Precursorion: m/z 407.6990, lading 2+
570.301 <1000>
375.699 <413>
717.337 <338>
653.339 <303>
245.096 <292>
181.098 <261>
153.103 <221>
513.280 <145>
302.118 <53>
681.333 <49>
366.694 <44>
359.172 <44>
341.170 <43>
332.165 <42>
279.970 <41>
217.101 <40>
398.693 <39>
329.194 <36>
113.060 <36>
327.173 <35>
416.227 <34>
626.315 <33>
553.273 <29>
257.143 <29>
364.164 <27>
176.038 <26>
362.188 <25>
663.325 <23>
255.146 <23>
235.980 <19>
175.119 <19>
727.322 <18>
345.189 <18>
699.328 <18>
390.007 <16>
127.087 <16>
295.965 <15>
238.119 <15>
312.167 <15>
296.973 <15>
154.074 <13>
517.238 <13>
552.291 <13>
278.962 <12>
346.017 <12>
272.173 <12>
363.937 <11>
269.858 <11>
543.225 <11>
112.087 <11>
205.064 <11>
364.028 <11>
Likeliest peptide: PM[Oxidation]GPSGPR (prob. 0.99)
PTMs: oxidation on M2
Intensity explained: 80%
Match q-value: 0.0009
Observed mass: 813.383 Da
Residues whose order the peaks leave open: none
Marked peaks: 112.09 immonium R-NH3, 175.12 y1, 181.10 b2-CH4SO, 205.06 int. M[Oxidation]G, 217.10 a2, 238.12 b3-CH4SO, 245.10 b2, 255.15 y2-NH3, 257.14 y5²⁺, 272.17 y2, 302.12 b3, 312.17 y3-NH3, 327.17 y7-CH4SO²⁺, 329.19 y3, 359.17 y7²⁺, 375.70 p-CH4SO²⁺, 398.69 p-H2O²⁺, 416.23 y4, 513.28 y5, 543.23 b6, 552.29 y6-H2O, 553.27 y6-NH3, 570.30 y6, 653.34 y7-CH4SO, 699.33 y7-H2O, 717.34 y7

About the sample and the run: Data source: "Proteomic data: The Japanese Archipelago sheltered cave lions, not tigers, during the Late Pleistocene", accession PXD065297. Experimental condition: organism: Panthera leo; material: bone; setting: modern museum specimen; extract: ammonium bicarbonate extraction, trypsin digestion. The digesting enzyme was trypsin. How were the spectra acquired? On Orbitrap Exploris 480, using HCD.